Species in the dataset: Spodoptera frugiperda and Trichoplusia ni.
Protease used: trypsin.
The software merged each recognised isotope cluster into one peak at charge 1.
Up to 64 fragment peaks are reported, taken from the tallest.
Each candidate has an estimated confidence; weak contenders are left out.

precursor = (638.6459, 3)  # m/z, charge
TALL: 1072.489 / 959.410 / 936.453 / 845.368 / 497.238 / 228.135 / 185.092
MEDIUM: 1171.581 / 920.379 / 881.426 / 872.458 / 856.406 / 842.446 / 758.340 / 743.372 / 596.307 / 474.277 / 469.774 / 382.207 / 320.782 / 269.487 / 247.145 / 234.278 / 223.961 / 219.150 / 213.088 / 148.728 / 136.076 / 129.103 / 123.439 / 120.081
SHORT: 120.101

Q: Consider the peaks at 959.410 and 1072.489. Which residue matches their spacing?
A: The interval measures 113.079 and matches leucine or isoleucine (L/I), residue mass 113.084.

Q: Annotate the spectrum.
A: y6 = 758.340; y7 +S = 845.368; y8 +N = 959.410; y9 +L = 1072.489; b2 +DP = 213.088; b5 +GNL = 497.238; b6 +V = 596.307; b7 +F = 743.372; b8 +V = 842.446; y1-H2O = 129.103; a2 = 185.092; int VF-CO = 219.150; int NL = 228.135; int VF = 247.145; int PGNL = 382.207; int NLVF = 474.277; immonium F = 120.081

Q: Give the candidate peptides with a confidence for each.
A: DPGNLVFVLNSSEHEEK
ID confidence: 98%

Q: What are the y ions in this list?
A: y6, y7, y8 and y9.

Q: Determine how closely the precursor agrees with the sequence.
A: From the calculated m/z, 638.6462, an error of -0.4 ppm follows.

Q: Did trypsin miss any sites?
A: No site was missed.